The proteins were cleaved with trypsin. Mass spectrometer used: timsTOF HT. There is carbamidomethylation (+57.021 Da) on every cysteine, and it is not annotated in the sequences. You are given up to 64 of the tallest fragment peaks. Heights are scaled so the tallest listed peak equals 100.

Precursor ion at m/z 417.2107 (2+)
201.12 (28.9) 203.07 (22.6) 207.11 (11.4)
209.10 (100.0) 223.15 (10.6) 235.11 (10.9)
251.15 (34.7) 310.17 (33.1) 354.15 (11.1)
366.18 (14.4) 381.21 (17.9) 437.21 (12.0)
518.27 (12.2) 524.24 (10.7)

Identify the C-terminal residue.
K, that is, lysine.

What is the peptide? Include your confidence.
SDLHAYK
Conf.: high, 98%

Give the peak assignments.
- 310.17: y2+ +YK
- 381.21: y3+ +A
- 518.27: y4+ +H
- 203.07: b2+ +SD
- 524.24: b5+ +LHA
- 366.18: internal DLH

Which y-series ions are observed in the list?
y2, y3 and y4.

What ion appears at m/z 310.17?
You are looking at y2+ at m/z 310.17, which corresponds to the last 2 residues (YK), charge 1+.

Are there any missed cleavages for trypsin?
Missed sites: 0.

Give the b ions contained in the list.
b2 and b5.